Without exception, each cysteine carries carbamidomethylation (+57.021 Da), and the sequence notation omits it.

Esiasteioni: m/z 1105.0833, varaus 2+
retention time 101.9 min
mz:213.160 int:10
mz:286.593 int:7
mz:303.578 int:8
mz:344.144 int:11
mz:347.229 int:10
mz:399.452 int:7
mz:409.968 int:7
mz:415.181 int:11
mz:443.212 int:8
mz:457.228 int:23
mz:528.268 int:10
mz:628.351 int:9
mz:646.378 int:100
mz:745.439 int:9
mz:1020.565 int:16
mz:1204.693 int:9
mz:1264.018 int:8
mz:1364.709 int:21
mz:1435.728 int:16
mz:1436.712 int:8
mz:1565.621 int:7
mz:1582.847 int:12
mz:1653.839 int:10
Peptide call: VIEDVAFACALTSSVPTTK(+72.02)K 0.90
Elemental formula: C97H161N23O33S; Monoisotopic mass: 2208.1348 Da; Error: +7.8 ppm; Explained intensity: 73%; Protein match: Helicase-like transcription factor (HLTF, Q14527); Taxon: Homo sapiens; Stretches of unproven order: V1-I2, E3-D4, A6-F7, A10-L11, T12-S14, P16-T18, K19-K20
Fragment ions:
347.229: y2 +K(+72.02)K
646.378: y5 +PTT
745.439: y6 +V
1020.565: y9 +TSS
1204.693: y11 +AL
1364.709: y12 +C
1435.728: y13 +A
1653.839: y15 +AF
213.160: b2 +VI
457.228: b4 +ED
344.144: internal EDV
415.181: internal EDVA

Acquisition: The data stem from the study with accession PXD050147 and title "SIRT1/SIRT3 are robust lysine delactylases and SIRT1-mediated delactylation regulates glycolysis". Organism of origin: Homo sapiens. Recorded for this sample: strain: HepG2; material: cells; health: hepatoblastoma; genotype: wild type; extract: lysine lactylation peptide enrichment (pan anti-Kla). Proteolytic enzyme: trypsin. Fragment spectra were generated by HCD and measured on Q Exactive HF.